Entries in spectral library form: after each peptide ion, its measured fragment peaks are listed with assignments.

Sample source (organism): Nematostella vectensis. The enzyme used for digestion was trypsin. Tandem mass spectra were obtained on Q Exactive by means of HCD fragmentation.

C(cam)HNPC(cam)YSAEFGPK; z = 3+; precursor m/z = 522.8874
110.072   341 imm(H)
115.087   111
116.017   140
119.049   92
129.102   948 y1-H2O+
130.086   106 y1-NH3+
133.043   196 a1+
136.076   999 imm(Y)
147.113   208 y1+
155.081   107 int. GP
173.129   141
225.098   91
244.165   210 y2+
255.099   227 b4++
263.613   534
289.610   124
298.097   447 b2+
301.187   241 y3+
307.142   96
321.118   123
349.183   112
377.156   102
412.140   533 b3+
414.736   85
415.239   227
448.257   296 y4+
462.267   84
473.771   213
513.769   96
526.216   103
533.307   155
577.297   158 y5+
578.212   130
590.327   82
648.334   369 y6+
669.223   213 b5+
728.381   83
735.365   658 y7+
818.444   314
898.432   334 y8+
Match confidence: almost certain

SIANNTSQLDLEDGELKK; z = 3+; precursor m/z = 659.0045
147.113   100 y1+
173.129   999 a2+
186.087   53 int. AN
201.124   251 b2+
216.097   58 int. NT
228.134   62
229.092   53 int. NN
256.165   100
260.196   77
284.160   263
285.161   297
286.160   130
314.170   52
328.186   203
357.215   58
358.216   75
374.241   87
375.243   145
398.202   177
399.206   278
399.258   51
413.239   50
427.255   144
512.291   139
545.349   52
574.358   136 y5+
609.614   64
641.366   51
689.380   66 y6+
738.385   51 y13++
795.406   52 y14++
804.381   55
818.423   88 y7+
879.431   97 y16-NH3++
887.943   195 y16++
931.505   96 y8+
1046.535   167 y9+
1159.617   129 y10+
1287.675   50 y11+
1374.709   103 y12+
Match confidence: almost certain